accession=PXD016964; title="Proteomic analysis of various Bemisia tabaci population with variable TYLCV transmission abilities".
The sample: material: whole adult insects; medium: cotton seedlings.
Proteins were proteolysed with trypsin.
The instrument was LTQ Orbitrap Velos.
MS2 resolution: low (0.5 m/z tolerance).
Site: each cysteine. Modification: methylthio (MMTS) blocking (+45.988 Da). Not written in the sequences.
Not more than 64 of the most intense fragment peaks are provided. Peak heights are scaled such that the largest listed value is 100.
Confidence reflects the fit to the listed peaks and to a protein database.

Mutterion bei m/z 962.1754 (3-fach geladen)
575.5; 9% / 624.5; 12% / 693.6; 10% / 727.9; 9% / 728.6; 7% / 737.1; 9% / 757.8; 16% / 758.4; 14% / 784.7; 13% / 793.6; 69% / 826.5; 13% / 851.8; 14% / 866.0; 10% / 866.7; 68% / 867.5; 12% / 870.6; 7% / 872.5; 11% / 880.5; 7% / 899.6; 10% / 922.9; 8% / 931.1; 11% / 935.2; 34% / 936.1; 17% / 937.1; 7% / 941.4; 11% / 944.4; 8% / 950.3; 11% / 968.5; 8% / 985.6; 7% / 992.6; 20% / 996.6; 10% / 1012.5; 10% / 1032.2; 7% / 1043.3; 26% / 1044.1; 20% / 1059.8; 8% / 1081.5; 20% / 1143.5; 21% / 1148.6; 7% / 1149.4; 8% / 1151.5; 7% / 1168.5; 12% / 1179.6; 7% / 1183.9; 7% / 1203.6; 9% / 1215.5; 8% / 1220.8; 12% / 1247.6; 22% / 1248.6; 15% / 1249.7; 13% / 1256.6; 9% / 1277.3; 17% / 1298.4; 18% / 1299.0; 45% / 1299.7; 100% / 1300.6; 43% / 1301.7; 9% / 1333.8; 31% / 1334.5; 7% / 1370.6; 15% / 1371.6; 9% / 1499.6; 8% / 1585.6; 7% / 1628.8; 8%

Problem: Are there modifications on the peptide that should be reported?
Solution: Negative.

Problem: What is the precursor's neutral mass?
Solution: In daltons, 2883.504, from (m/z − 1.00728) × 3.

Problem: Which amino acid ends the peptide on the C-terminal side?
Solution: Leucine or isoleucine, i.e. L/I.

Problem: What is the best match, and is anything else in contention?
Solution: LVNEKELDAMLEEAPGPINFTQLLSL
Probability correct: 99%

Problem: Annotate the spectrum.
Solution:
m/z 935.2: y8
m/z 1299.7: y12
m/z 1370.6: y13
m/z 1499.6: y14
m/z 1628.8: y15
m/z 1215.5: y22 2+
m/z 826.5: b7
m/z 941.4: b8
m/z 1012.5: b9
m/z 1143.5: b10
m/z 1256.6: b11
m/z 693.6: b12 2+
m/z 757.8: b13 2+
m/z 1585.6: b14
m/z 793.6: b14 2+
m/z 870.6: b16 2+
m/z 1220.8: b22 2+
m/z 1277.3: b23 2+
m/z 1333.8: b24 2+
m/z 936.1: y8 iso1
m/z 1300.6: y12 iso1
m/z 1371.6: y13 iso1

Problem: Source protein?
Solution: EF-hand domain-containing protein (BEMITA_LOCUS13021, A0A9P0FA61), residues 97 to 122.

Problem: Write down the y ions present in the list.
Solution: y8, y12, y13, y14, y15 and y22.

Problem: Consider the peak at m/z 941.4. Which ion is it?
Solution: m/z 941.4 represents b8, namely the first 8 residues (LVNEKELD), charge 1+.